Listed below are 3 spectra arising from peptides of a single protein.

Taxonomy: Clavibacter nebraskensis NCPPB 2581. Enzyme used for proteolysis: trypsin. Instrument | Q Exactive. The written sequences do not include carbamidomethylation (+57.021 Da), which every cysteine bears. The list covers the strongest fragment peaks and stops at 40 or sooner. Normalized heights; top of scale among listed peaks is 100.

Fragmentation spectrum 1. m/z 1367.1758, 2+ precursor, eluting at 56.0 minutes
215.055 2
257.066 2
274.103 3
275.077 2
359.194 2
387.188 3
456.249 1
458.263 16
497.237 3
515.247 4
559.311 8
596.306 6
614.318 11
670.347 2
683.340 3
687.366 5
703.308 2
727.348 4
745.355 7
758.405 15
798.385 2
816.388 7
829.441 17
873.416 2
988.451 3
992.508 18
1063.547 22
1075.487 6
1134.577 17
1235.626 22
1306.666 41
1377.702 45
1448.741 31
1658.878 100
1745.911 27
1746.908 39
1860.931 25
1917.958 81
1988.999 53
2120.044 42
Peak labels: y4 at 458.263; y5 +T at 559.311; y6 +Q at 687.366; y7 +A at 758.405; y8 +A at 829.441; y9 +Y at 992.508; y10 +A at 1063.547; y11 +A at 1134.577; y12 +T at 1235.626; y13 +A at 1306.666; y14 +A at 1377.702; y15 +A at 1448.741; y17 +PL at 1658.878; y18 +S at 1745.911; y19 +D at 1860.931; y20 +G at 1917.958; y21 +A at 1988.999; y22 +M at 2120.044; b3 +SAD at 274.103; b4 +I at 387.188; b5 +Q at 515.247; b6 +V at 614.318; b7 +M at 745.355; b8 +A at 816.388; b9 +G at 873.416; b10 +D at 988.451; b11 +S at 1075.487; y6-NH3 at 670.347; b5-H2O at 497.237; b6-H2O at 596.306; b7-H2O at 727.348; b8-H2O at 798.385; a4 at 359.194; internal DIQV at 456.249; y18 M+1 at 1746.908
Candidate sequences:
* SADIQVMAGDSPLAAATAAYAAQTPVDK (prob. 0.99)

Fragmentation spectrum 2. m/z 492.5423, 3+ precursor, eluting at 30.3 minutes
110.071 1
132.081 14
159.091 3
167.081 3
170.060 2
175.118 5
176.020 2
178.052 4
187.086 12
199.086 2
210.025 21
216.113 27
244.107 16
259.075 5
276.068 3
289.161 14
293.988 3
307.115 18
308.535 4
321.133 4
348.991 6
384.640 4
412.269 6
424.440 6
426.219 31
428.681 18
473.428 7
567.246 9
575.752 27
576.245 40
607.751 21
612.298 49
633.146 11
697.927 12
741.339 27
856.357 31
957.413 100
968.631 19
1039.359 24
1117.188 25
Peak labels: y1 +R at 175.118; y2 +N at 289.161; y3 +H at 426.219; y4 +W at 612.298; y5 +E at 741.339; y7 +TD at 957.413; b2 +GW at 244.107; y9-H2O++ at 607.751; a2 at 216.113; imm. H at 110.071; imm. W at 159.091
Candidate sequences:
* GWQM[+15.9949]TDEWHNR (prob. 0.99)

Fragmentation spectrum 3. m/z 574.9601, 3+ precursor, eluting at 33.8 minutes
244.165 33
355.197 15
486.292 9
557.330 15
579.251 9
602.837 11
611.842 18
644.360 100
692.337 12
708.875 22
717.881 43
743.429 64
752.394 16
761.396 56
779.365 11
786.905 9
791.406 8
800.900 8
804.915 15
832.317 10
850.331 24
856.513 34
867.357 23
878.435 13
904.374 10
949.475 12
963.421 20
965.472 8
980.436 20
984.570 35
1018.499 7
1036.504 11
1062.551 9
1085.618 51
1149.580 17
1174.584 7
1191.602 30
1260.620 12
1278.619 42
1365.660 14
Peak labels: y2 +PK at 244.165; y4 +IE at 486.292; y5 +A at 557.330; y6 +S at 644.360; y7 +V at 743.429; y8 +I at 856.513; y9 +Q at 984.570; y10 +T at 1085.618; y11++ +H at 611.842; y13++ +PD at 717.881; y14++ +S at 761.396; y15++ +S at 804.915; b8 at 867.357; b9 +I at 980.436; y3-H2O at 355.197; y11-H2O++ at 602.837; y13-H2O++ at 708.875; y14-H2O++ at 752.394; b8-NH3 at 850.331; b9-NH3 at 963.421; internal PDHTQ at 579.251; internal PDHTQI at 692.337
Candidate sequences:
* NSSPDHTQIVSAIEPK (prob. 0.99)

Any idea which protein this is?
Conserved secreted protein (CMN_00466, A0AAI8ZGD3).

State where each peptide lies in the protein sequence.
SADIQVMAGDSPLAAATAAYAAQTPVDK (115-142), GWQMTDEWHNR (181-191), NSSPDHTQIVSAIEPK (244-259).

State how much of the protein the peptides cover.
The coverage comes to 55 of 298 residues, or 18%.